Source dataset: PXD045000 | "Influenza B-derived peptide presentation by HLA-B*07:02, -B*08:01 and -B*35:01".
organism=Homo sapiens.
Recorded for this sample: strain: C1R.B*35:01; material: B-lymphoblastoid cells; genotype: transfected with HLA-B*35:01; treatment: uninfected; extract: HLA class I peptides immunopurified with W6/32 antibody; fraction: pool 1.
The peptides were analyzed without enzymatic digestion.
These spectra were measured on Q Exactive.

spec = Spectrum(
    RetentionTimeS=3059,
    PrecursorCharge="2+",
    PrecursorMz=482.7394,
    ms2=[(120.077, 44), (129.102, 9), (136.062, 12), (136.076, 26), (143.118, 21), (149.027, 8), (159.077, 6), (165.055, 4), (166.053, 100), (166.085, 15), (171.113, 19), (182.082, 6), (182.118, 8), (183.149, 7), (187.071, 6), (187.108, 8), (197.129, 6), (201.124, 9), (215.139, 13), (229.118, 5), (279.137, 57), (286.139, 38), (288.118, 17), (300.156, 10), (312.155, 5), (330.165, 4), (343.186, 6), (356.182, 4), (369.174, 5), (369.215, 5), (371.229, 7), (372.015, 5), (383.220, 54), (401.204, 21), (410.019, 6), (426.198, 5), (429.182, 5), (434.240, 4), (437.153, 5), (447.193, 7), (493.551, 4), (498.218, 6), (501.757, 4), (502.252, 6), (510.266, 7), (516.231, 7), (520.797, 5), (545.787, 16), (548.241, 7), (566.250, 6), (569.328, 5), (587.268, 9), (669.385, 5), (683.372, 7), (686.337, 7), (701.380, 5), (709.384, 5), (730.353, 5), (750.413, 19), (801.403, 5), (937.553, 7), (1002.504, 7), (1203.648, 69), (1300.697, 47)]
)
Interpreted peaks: y1 +M[Oxidation] (166.053), y2 +L (279.137), y5 +TGE (566.250), b2 +VA (171.113), b3 +D (286.139), b7 (686.337), y2-CH4SO (215.139), y4-CH4SO (401.204), y4-H2O (447.193), y5-CH4SO (502.252), y5-H2O (548.241), y8-CH4SO (801.403), a2 (143.118), int(TGE) (288.118), int(ADL) (300.156), int(DLT-H2O) (312.155), int(DLT) (330.165)
Putative peptide: VADLTGELM[Oxidation], low, 60%; VADLAESIM[Oxidation], very low, 35%
More than one sequence is compatible with the scan.